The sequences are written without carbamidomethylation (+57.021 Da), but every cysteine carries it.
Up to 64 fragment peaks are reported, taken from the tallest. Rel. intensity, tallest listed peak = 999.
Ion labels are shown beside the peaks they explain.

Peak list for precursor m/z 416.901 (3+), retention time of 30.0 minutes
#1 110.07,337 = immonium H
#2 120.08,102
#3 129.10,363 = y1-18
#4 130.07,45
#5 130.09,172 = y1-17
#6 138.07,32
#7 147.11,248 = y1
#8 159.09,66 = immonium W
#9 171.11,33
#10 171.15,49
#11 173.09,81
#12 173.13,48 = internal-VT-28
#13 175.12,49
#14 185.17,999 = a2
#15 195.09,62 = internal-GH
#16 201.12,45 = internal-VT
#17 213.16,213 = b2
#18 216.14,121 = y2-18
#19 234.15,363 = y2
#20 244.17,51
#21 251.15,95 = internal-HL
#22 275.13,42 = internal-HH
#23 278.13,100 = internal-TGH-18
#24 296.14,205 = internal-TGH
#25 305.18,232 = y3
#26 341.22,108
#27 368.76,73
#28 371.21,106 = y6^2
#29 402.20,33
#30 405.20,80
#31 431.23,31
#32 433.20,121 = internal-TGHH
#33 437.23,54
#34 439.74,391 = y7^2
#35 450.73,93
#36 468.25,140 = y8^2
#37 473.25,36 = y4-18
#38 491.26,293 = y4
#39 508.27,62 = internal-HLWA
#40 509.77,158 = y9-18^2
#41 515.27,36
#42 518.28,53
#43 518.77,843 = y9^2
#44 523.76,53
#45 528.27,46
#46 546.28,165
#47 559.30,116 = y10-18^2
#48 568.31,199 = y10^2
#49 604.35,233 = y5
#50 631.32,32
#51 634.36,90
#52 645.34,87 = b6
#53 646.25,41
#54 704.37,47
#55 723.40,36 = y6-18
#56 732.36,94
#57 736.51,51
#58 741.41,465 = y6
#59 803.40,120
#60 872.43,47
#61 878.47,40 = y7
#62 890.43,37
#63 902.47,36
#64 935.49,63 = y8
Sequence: LVTGHHLWASK
Certainty: high, 99%
Modifications: none | Molecular formula: C58H89N17O14 | Theoretical neutral mass: 1247.6775 Da | From protein: CDK5 regulatory subunit-associated protein 2 (CDK5RAP2, Q96SN8) | Protein positions: 1712-1722 | Species: Homo sapiens | Order not fixed by the main ion series: none

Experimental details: organism=Homo sapiens. Digest: trypsin. Ions fragmented via HCD.